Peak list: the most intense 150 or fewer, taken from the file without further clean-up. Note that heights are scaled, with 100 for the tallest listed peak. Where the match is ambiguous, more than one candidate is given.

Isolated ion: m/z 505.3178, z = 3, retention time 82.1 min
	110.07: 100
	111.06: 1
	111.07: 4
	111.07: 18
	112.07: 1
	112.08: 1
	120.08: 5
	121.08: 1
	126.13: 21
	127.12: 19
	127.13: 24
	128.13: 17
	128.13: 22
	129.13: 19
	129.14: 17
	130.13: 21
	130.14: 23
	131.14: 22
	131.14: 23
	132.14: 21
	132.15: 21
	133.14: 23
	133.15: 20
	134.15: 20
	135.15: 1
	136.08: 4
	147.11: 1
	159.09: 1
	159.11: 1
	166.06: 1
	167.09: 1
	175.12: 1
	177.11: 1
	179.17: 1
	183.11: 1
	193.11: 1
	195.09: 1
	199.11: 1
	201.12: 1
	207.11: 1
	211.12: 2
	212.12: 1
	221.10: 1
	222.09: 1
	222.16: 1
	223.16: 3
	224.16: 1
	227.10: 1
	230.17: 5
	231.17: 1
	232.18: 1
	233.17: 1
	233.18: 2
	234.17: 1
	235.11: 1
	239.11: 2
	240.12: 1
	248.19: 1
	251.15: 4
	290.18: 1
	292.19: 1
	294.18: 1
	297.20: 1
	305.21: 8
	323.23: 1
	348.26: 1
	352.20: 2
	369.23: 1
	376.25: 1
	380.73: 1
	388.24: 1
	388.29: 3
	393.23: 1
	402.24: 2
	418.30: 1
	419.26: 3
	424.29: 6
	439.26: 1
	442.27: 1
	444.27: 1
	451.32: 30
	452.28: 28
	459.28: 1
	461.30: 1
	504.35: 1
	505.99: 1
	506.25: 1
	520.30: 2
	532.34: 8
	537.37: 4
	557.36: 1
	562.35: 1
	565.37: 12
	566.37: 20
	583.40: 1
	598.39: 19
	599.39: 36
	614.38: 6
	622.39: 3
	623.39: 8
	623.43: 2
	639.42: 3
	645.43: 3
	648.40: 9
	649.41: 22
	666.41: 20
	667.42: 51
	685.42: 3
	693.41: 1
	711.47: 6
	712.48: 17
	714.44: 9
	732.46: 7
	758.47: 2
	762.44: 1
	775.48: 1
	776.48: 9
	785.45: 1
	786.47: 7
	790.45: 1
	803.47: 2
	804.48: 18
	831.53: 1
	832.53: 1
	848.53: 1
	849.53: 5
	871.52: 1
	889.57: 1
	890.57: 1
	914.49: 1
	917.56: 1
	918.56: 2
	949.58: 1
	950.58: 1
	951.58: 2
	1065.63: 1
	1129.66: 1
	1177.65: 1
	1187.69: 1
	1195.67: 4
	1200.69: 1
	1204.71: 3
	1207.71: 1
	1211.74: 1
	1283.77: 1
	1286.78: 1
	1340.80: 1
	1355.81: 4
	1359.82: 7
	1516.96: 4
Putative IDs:
1. [+304.2071]-FITHLFK[+304.2071] - 0.99
Calculated mass: 1512.9314 Da | Intensity explained: 65% | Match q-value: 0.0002
Marked peaks: 110.07 imm H, 111.07 imm H 13C, 112.08 imm H 13C2, 120.08 imm F, 121.08 imm F 13C, 126.13 reporter ion, 127.12 reporter ion, 127.13 reporter ion, 128.13 reporter ion, 128.13 reporter ion, 129.13 reporter ion, 129.14 reporter ion, 130.13 reporter ion, 130.14 reporter ion, 131.14 reporter ion, 131.14 reporter ion, 132.14 reporter ion, 132.15 reporter ion, 133.14 reporter ion, 133.15 reporter ion, 134.15 reporter ion, 135.15 reporter ion, 211.12 TH-CO internal, 212.12 TH-CO internal 13C, 221.10 TH-H2O internal, 223.16 HL-CO internal, 224.16 HL-CO internal 13C, 239.11 TH internal, 240.12 TH internal 13C, 251.15 HL internal, 305.21 tag ion, 352.20 ITH internal, 393.23 b4-H2O^2, 402.24 b4^2, 424.29 a1, 451.32 y1, 452.28 b1, 537.37 a2, 565.37 b2, 598.39 y2, 648.40 b3-H2O, 666.41 b3, 711.47 y3, 775.48 a4, 803.47 b4, 848.53 y4, 949.58 y5

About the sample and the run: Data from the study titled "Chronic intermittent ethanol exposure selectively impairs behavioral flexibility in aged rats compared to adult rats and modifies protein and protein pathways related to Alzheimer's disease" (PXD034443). Organism: Rattus norvegicus. Recorded for this sample: material: hippocampus; time: young adult (8 weeks old at start); tmt mix: ethanol gavage and water gavage rats; fraction: 6. Peptides were generated by digestion with trypsin. Instrument = Q Exactive HF.